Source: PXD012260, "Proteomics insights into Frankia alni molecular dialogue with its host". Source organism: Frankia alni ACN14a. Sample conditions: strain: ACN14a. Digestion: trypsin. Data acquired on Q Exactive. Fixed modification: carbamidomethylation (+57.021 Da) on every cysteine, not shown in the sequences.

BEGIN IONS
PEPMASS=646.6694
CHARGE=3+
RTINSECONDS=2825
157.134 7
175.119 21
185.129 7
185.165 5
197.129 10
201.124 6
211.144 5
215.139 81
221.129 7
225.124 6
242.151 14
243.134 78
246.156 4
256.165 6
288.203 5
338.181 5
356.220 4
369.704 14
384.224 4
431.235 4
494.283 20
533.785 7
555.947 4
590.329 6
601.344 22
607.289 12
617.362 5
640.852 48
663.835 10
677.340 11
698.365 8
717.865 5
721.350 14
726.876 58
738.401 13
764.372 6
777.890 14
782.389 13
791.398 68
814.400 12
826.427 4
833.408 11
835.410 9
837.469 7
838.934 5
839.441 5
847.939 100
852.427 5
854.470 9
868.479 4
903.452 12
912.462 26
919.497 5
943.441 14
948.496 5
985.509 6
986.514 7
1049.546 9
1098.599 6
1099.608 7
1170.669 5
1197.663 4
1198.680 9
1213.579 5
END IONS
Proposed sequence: AALQIDLGNVEHGCALTR [90%] / IEIEGDTLTLAATDRYR selected as M+1 [5%]
Modifications: only the fixed ones
Chemical formula: C81H136N26O27S
Mass error: +3.9 ppm
Matched intensity: 15%
Bond coverage: 9 of 17
Measured neutral mass: 1936.986 Da
Fragment assignments (first sequence):
175.119 → y1
777.890 → y14²⁺
721.350 → y13²⁺
943.441 → y8
607.289 → y11²⁺
814.400 → y7
677.340 → y6
833.408 → y15-NH3²⁺
663.835 → y12²⁺
256.165 → b3
1213.579 → y11
384.224 → b4
Another precursor seems to contribute: VTATRPLDMIVHGLGAQR, 3+, precursor 645.69. Ions: b2 201.124, y4 431.235, y6 601.344, y7 738.401, y8 837.469, b8 854.470, b9 985.509, b10 1098.599, b11 1197.663